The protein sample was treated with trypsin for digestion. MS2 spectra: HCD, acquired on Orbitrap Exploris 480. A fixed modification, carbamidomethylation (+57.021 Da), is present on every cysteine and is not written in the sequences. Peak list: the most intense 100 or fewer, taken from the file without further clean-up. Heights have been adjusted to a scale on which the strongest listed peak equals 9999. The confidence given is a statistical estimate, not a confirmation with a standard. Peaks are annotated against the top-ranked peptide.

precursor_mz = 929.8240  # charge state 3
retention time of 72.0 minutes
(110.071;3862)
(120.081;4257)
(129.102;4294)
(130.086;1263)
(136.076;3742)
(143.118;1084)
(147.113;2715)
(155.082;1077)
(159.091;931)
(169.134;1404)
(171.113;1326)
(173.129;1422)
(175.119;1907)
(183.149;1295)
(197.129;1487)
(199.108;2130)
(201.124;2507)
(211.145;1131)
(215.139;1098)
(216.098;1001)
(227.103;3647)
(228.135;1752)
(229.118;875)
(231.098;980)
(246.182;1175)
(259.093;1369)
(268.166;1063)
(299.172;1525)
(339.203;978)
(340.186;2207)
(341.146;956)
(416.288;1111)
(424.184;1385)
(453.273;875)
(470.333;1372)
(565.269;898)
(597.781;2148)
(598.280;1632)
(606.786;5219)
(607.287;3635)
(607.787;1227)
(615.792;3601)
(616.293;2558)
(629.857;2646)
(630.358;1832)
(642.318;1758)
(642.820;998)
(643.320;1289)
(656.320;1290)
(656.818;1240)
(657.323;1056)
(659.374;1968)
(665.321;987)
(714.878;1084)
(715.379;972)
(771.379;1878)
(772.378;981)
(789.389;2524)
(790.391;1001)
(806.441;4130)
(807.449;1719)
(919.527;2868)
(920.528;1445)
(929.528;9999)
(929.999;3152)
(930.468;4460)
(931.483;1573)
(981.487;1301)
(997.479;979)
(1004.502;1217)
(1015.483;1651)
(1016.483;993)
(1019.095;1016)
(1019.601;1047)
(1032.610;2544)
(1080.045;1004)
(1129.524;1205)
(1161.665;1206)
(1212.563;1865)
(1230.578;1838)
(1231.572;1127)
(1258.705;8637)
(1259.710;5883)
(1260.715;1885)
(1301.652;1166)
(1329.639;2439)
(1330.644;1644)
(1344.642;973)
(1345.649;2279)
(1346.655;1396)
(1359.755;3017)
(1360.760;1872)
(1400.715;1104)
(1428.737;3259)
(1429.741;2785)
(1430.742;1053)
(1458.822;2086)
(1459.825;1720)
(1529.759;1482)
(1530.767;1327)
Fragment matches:
immonium F: 120.081
y1-H2O: 129.102
y1-NH3: 130.086
internal GI-CO: 143.118
y1: 147.113
internal GI: 171.113
internal TV-CO: 173.129
internal TP: 199.108
internal TV: 201.124
internal NT: 216.098
internal PE: 227.103
internal LN: 228.135
a2: 231.098
y2: 246.182
b2: 259.093
internal PEL: 340.186
internal PEN: 341.146
y4: 416.288
internal PELL: 453.273
b9^2: 565.269
b10-H2O^2: 606.786
b10-H2O^2+i: 607.287
b10-H2O^2+2i: 607.787
b10^2: 615.792
b10^2+i: 616.293
y11^2: 629.857
y11^2+i: 630.358
b5: 642.318
b5+i: 643.320
b11-H2O^2: 656.320
b11-H2O^2+i: 656.818
b11-H2O^2+2i: 657.323
y6: 659.374
b11^2: 665.321
b6-H2O: 771.379
b6-H2O+i: 772.378
b6: 789.389
b6+i: 790.391
y7: 806.441
y7+i: 807.449
y8: 919.527
y8+i: 920.528
b8-H2O: 997.479
b8: 1015.483
b8+i: 1016.483
y9: 1032.610
b9: 1129.524
b10-H2O: 1212.563
b10: 1230.578
b10+i: 1231.572
y11: 1258.705
y11+i: 1259.710
y11+2i: 1260.715
a11: 1301.652
b11: 1329.639
b11+i: 1330.644
y12: 1359.755
y12+i: 1360.760
y13: 1458.822
y13+i: 1459.825
b13: 1529.759
b13+i: 1530.767
Best match: EELNRFPENTVVTPELLFNEGIVK 99%
Molecular formula: C126H199N31O40
Precursor error: +0.4 ppm
Share of listed intensity explained: 65%
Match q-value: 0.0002
Cleavage: one end was not made by the enzyme
Order taken from the database: L3-R5, P7-E8, P14-E15, N19-E20, G21-I22